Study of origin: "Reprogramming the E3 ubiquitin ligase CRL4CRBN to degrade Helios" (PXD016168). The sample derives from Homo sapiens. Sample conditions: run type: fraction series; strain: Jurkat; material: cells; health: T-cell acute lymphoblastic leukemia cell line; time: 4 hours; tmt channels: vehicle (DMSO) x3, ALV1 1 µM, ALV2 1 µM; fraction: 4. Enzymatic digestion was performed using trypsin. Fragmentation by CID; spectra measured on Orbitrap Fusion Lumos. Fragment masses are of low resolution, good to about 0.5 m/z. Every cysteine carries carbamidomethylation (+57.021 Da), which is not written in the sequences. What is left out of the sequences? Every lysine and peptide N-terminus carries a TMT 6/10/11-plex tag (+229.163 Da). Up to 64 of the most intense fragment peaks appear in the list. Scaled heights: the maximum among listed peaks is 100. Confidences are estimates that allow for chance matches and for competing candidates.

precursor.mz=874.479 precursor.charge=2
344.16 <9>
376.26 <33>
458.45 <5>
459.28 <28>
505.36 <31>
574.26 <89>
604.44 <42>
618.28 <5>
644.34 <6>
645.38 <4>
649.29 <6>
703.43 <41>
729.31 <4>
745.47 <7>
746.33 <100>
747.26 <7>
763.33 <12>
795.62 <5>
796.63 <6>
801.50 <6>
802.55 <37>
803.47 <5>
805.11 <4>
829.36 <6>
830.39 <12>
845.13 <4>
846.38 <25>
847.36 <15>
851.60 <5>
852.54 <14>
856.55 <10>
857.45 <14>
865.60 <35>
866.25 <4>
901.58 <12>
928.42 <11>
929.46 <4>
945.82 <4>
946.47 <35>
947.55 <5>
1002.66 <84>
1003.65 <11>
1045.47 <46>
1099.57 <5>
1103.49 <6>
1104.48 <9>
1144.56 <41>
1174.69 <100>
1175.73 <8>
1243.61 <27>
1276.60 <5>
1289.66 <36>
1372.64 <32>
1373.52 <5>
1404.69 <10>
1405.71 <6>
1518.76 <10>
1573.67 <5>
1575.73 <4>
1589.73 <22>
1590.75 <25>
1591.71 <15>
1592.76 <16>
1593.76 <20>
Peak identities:
- y1 +K, 376.26
- y2 +E, 505.36
- y3 +V, 604.44
- y4 +V, 703.43
- y5 +V, 802.55
- y6 +V, 901.58
- y7 +T, 1002.66
- y9 +GD, 1174.69
- y10 +D, 1289.66
- y11 +D, 1404.69
- b1 +N, 344.16
- b2 +D, 459.28
- b3 +D, 574.26
- b5 +GD, 746.33
- b7 +TV, 946.47
- b8 +V, 1045.47
- b9 +V, 1144.56
- b10 +V, 1243.61
- b11 +E, 1372.64
- y8-H2O, 1099.57
- b5-NH3, 729.31
- b6-H2O, 829.36
- b6-NH3, 830.39
- b7-H2O, 928.42
- parent-H2O 2+, 865.60
- b5 13C, 747.26
- y5 13C, 803.47
- b7 13C, 947.55
- y7 13C, 1003.65
- y9 13C, 1175.73
- b11 13C, 1373.52
- y11 13C, 1405.71
Possible sequences:
* NDDGDTVVVVEK (prob. 99%)
PTMs: only the fixed ones; Calculated monoisotopic mass: 1746.9405 Da; Explained intensity: 76%; Protein match: Syntaxin-2 (STX2, P32856); Taxon: Homo sapiens; Neutral mass: 1746.943 Da; Stretches of unproven order: G4-D5